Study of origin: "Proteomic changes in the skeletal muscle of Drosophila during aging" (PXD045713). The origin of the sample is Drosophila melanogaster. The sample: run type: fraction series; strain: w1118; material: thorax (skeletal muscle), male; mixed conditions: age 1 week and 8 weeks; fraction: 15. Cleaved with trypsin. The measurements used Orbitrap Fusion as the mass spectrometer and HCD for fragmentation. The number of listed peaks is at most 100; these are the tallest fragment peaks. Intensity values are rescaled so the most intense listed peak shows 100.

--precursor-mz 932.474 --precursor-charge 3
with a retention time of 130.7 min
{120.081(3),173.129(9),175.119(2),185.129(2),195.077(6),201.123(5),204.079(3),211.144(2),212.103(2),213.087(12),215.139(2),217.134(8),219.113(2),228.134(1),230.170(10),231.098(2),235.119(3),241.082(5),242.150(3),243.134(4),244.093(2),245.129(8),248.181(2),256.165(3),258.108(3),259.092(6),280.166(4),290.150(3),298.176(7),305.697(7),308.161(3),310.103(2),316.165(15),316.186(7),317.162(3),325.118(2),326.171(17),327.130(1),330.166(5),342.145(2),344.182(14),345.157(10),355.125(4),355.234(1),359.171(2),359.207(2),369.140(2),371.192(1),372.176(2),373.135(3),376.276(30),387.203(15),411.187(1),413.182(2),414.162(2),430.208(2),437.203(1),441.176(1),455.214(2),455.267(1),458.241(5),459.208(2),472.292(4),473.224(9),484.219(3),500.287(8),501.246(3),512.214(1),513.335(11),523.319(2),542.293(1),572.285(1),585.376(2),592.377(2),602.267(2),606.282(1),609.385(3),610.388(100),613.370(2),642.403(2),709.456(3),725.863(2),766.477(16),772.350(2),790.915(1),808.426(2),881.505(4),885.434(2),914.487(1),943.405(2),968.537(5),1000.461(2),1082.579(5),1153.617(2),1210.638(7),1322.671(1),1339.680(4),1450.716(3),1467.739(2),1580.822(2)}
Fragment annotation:
  376.28 y1 +K(tmt)
  513.34 y2 +H
  610.39 y3 +P
  305.70 y3²⁺
  709.46 y4 +V
  355.23 y4²⁺
  766.48 y5 +G
  881.51 y6 +D
  968.54 y7 +S
  1082.58 y8 +N
  1153.62 y9 +A
  1210.64 y10 +G
  1339.68 y11 +E
  1467.74 y12 +Q
  1580.82 y13 +L
  790.92 y13²⁺
  231.10 b2 +(ac)-TS
  344.18 b3 +I
  473.22 b4 +E
  602.27 b5 +E
  592.38 y3-H2O
  1450.72 y12-NH3
  725.86 y12-NH3²⁺
  213.09 b2-H2O
  326.17 b3-H2O
  455.21 b4-H2O
  943.41 b8-NH3
  316.19 a3
  173.13 SI-CO internal
  185.13 AL internal
  201.12 SI internal
  212.10 NP internal
  215.14 IE-CO internal
  217.13 PF-CO internal
  219.11 FA internal
  235.12 PH internal
  241.08 EE-H2O internal
  242.15 LQ internal
  243.13 IE internal
  244.09 EN internal
  245.13 PF internal
  256.17 AAL internal
  258.11 QE internal
  259.09 EE internal
  290.15 FAA internal
  316.17 PFA internal
  330.17 SIE internal
  355.13 EEN-H2O internal
  359.17 NPF internal
  371.19 LQE internal
  372.18 IEE internal
  373.14 EEN internal
  387.20 PFAA internal
  430.21 NPFA internal
  459.21 SIEE internal
  500.29 PFAAL internal
  613.37 PFAALL internal
  120.08 immonium F
  230.17 intact tag
Top hit: (ac)-TSIEENPFAALLQEGANSDGVPHK(tmt)
Certainty: 99%
Elemental formula: C119[13C]4H192N31[15N]O42
Bonds covered: 17 of 23
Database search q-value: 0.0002
Taxon: Drosophila melanogaster
Neutral mass: 2794.400 Da
Stretches of unproven order: T1-S2, N6-L11